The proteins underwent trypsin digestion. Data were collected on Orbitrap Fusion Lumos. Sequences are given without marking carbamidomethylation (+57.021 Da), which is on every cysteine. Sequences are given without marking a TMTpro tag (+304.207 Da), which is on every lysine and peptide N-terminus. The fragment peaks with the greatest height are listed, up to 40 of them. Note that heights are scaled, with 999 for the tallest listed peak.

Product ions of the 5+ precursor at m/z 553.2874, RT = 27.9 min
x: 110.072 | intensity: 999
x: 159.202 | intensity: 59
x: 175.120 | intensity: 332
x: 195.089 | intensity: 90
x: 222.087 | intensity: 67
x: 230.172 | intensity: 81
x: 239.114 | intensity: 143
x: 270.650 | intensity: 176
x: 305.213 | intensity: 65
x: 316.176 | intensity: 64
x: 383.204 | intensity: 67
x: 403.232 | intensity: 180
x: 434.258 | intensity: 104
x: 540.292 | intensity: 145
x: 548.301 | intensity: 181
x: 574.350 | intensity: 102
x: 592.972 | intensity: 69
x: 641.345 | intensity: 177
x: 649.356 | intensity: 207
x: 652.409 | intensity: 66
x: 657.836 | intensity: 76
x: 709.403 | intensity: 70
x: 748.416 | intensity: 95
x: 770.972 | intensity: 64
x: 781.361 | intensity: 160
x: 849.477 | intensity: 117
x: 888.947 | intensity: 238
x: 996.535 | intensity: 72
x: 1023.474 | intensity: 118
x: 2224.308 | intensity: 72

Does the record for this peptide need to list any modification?
No reportable modification.

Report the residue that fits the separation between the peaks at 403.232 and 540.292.
Here the gap is 137.060, a match for histidine (H) with its residue mass of 137.059.

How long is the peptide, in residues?
Residue count: 21.

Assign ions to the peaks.
110.072: H immonium
175.120: y1
239.114: internal-TH
270.650: y4^2
383.204: internal-PER
403.232: y3
434.258: b1
540.292: y4
548.301: b2
592.972: y15^3
641.345: y5
649.356: b3
748.416: b4
849.477: b5
888.947: y15^2
996.535: y9

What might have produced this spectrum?
1. ENTVTHPERPWDQGGITHLDR (0.99)

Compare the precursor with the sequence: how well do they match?
Error +5.4 ppm vs. calculated m/z 553.2844.

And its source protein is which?
Protein O-linked-mannose beta-1,4-N-acetylglucosaminyltransferase 2 (Pomgnt2, Q8BW41), residues 399 to 419.

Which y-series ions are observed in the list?
y1, y3, y4, y5, y9 and y15.

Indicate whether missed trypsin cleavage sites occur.
No site was missed.